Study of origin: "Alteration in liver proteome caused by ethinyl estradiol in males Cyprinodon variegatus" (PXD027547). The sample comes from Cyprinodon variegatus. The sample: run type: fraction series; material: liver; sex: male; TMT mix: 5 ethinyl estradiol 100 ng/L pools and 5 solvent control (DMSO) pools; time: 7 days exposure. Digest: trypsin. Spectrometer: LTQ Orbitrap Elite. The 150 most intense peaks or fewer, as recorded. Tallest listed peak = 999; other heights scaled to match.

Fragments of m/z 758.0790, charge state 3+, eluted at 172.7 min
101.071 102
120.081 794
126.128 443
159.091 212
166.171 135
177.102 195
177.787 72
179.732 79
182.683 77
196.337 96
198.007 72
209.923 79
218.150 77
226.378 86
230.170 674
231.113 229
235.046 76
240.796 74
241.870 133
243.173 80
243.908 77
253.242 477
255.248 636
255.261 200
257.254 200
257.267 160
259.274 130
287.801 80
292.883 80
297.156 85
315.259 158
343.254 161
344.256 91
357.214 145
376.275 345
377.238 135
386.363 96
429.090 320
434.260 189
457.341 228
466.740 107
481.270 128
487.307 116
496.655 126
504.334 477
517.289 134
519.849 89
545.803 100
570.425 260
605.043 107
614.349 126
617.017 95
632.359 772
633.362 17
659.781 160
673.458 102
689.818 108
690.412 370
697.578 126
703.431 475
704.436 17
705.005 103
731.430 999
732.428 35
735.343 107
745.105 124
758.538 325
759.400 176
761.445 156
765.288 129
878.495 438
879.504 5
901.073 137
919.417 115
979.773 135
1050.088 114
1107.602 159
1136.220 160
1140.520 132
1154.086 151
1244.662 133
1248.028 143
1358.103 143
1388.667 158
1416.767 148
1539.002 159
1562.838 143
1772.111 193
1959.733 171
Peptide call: (+229.16)-FGPTVFTAGFQEAWQK(+229.16)
ID confidence: very strong, 99%
Modified residues: a TMT 6/10/11-plex tag on the N-terminus and a TMT 6/10/11-plex tag on K16 | Formula: C103[13C]8H160N22[15N]2O27 | Mass error: +2.5 ppm | Share of listed intensity explained: 42% | Bond coverage: 10 of 15 | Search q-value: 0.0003 | Protein match: Hemoglobin subunit epsilon 1 (A0A3Q2D152) | Neutral mass: 2271.215 Da | Stretches of unproven order: P3-T4, T7-G9, F10-E12
Marked peaks: immonium Q at 101.071, immonium F at 120.081, reporter ion at 126.128, immonium W at 159.091, cleaved tag at 230.170, y1 at 376.275, b1 at 377.238, b2 at 434.260, y2-17 at 487.307, y2 at 504.334, b4-18 at 614.349, b4 at 632.359, b4 iso1 at 633.362, y3 at 690.412, a5 at 703.431, a5 iso1 at 704.436, b5 at 731.430, b5 iso1 at 732.428, y4 at 761.445, b6 at 878.495, b6 iso1 at 879.504, b9 at 1107.602